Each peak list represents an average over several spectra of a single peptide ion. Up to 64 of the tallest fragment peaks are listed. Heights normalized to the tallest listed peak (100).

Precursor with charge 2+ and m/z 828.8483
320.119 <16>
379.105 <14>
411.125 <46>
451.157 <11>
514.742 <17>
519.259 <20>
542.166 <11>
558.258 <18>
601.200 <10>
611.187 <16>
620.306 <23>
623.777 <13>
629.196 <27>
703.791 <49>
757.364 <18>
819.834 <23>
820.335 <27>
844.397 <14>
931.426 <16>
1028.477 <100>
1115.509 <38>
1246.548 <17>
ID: SYC[+57.0215]MSPSSHTGWTR
Match probability: 99%
Mods: carbamidomethylation on C3; Calculated monoisotopic mass: 1655.6821 Da; Matched intensity: 95%; Bond coverage: 9 of 13; Stretches of unproven order: S1-Y2, G11-R14
Assignments:
320.119 <16> <?>
379.105 <14> <internal-C[+57.0215]MS>
411.125 <46> <b3>
451.157 <11> <?>
514.742 <17> <y9^2>
519.259 <20> <y4>
542.166 <11> <b4>
558.258 <18> <y10^2>
601.200 <10> <a5>
611.187 <16> <b5-H2O>
620.306 <23> <y5>
623.777 <13> <y11^2>
629.196 <27> <b5>
703.791 <49> <y12^2>
757.364 <18> <y6>
819.834 <23> <parent-H2O^2>
820.335 <27> <parent-H2O^2+i>
844.397 <14> <y7>
931.426 <16> <y8>
1028.477 <100> <y9>
1115.509 <38> <y10>
1246.548 <17> <y11>

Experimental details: The sample under study is from Zea mays. Acquired with CID fragmentation.